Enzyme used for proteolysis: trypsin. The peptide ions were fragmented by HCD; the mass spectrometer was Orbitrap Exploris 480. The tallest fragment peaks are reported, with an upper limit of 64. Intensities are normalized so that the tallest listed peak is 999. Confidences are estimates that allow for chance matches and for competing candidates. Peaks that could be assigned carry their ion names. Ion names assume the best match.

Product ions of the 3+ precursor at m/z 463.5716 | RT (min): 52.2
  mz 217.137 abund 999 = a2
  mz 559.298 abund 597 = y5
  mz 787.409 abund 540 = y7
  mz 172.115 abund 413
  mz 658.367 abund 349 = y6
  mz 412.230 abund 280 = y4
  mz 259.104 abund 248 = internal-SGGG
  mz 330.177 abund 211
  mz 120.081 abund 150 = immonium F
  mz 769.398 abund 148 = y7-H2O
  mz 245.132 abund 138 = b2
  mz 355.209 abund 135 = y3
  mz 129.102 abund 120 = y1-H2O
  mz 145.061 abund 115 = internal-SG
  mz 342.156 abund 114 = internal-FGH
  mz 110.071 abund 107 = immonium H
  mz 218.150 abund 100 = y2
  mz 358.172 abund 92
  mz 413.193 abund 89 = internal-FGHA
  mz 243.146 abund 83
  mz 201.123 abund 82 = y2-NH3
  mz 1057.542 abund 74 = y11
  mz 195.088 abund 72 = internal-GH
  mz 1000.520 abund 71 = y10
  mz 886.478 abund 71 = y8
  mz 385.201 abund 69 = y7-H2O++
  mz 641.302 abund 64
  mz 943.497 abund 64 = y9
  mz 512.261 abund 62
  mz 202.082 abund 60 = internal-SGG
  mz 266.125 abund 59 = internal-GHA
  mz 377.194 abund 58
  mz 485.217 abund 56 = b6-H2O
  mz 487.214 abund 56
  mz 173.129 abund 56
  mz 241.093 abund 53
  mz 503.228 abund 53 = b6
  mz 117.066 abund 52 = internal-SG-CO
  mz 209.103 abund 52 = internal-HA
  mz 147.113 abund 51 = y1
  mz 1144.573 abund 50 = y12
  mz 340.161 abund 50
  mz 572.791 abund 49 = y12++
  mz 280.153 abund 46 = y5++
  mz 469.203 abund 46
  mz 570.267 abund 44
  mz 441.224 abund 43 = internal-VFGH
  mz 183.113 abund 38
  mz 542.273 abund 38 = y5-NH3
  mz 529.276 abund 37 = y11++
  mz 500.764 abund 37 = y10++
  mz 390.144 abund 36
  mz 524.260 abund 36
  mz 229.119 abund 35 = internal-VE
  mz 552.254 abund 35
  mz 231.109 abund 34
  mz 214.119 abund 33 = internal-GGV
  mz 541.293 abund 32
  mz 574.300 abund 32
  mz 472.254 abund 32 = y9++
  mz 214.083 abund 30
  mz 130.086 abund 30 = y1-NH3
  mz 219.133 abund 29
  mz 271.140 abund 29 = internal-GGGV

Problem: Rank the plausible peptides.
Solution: MLSGGGVEVFGHAK, 0.99

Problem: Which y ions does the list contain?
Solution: y1, y2, y3, y4, y5, y6, y7, y8, y9, y10, y11 and y12.

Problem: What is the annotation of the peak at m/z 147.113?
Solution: It is y1 at m/z 147.113: the last residue (K), charge 1+.